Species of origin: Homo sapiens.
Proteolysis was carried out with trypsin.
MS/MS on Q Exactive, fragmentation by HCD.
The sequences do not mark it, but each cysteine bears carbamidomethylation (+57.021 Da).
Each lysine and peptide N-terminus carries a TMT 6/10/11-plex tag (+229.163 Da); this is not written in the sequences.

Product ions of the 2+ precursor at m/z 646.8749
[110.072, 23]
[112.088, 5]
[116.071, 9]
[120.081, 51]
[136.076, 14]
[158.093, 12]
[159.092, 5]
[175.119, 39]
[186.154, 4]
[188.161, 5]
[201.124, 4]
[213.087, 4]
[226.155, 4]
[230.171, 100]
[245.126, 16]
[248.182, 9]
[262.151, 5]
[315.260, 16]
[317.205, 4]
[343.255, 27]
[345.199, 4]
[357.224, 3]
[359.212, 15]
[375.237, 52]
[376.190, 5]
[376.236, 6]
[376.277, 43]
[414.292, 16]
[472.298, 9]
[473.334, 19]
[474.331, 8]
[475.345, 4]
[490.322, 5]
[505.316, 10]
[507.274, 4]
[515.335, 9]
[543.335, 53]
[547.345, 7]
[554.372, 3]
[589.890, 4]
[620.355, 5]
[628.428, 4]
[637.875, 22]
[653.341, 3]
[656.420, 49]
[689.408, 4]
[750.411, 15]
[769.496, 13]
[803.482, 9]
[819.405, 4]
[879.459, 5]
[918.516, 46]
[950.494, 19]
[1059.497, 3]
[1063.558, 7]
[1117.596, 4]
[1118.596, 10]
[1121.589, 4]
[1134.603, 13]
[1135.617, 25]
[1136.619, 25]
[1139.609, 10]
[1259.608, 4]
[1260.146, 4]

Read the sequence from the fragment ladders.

The precursor at m/z 646.8749, charge 2+, has a neutral mass of 1291.735 Da.

For the y series, read from the C-terminus and start from water plus a proton (19.018):
y1 175.119: +156.101 = R
y2 262.151: +87.032 = S
y3 375.237: +113.086 = L/I
y ion 750.411: +375.174 = residues not identified by this step
y ion 879.459: +129.048 = E
y ion 950.494: +71.035 = A
Subtracting the last y ion from MH+: 342.25 = L/I with the terminal +229.16

Start at 1.007 (a proton) and follow the b series from the N-terminus:
b1 343.255: +342.248 = L/I with the terminal +229.16
b2 414.292: +71.037 = A
b3 543.335: +129.043 = E
b4 656.420: +113.085 = L/I
b5 803.482: +147.062 = F
b6 918.516: +115.034 = D
What remains between the final b ion and the whole peptide (MH+, less water)? 356.22 = residues not identified by this step

Peptide match LAELFDLSR; calc. mass 1291.734 Da. The mass differences alone cannot distinguish L from I.

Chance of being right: 99%
Fragment ions:
imm(R-17) 112.088
imm(F) 120.081
y1-17 158.093
y1 175.119
int LS 201.124
intact tag 230.171
y2-17 245.126
y2 262.151
a1 315.260
b1 343.255
y3-18 357.224
y3 375.237
int LFD 376.190
b2 414.292
a3 515.335
b3 543.335
a4 628.428
precursor-18^2 637.875
b4 656.420
y6 750.411
b5 803.482
y7 879.459
b6 918.516
y8 950.494